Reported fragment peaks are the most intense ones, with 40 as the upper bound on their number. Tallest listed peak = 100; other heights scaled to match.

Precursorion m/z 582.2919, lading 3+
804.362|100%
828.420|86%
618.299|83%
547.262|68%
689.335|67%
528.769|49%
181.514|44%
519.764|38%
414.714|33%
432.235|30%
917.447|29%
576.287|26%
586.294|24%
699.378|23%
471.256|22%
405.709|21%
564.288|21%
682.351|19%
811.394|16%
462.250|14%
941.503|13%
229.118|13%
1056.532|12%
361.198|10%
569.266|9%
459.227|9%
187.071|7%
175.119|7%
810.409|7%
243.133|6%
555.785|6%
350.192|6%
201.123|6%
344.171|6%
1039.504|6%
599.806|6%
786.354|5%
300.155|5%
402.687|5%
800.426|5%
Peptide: QTRAELELDAADAWR
Certainty: almost certain
PTMs: none
Elemental formula: C74H117N23O26
Monoisotopic mass: 1743.8540 Da
Mass error: -0.1 ppm
Share of listed intensity explained: 95%
Bond coverage: 10 of 14
Source protein: Cilia- and flagella-associated protein 43 (CHLRE_08g374700v5, A0A2K3DHL8)
Species: Chlamydomonas reinhardtii
Order not shown by the fragments: Q1-E5
Explained peaks:
175.119: y1
361.198: y2
432.235: y3
547.262: y4
618.299: y5
689.335: y6
804.362: y7
402.687: y7++
917.447: y8
459.227: y8++
586.294: b5
699.378: b6
350.192: b6++
828.420: b7
414.714: b7++
941.503: b8
471.256: b8++
1056.532: b9
528.769: b9++
564.288: b10++
599.806: b11++
344.171: y2-NH3
786.354: y7-H2O
569.266: b5-NH3
682.351: b6-NH3
810.409: b7-H2O
811.394: b7-NH3
405.709: b7-H2O++
462.250: b8-H2O++
1039.504: b9-NH3
519.764: b9-H2O++
800.426: a7
576.287: prec-H2O+++
187.071: int. DA
201.123: int. LD-CO
229.118: int. LD
243.133: int. EL
300.155: int. LDA

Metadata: Sample: Chlamydomonas reinhardtii. The protease here was trypsin. Note that the instrument was Orbitrap Eclipse.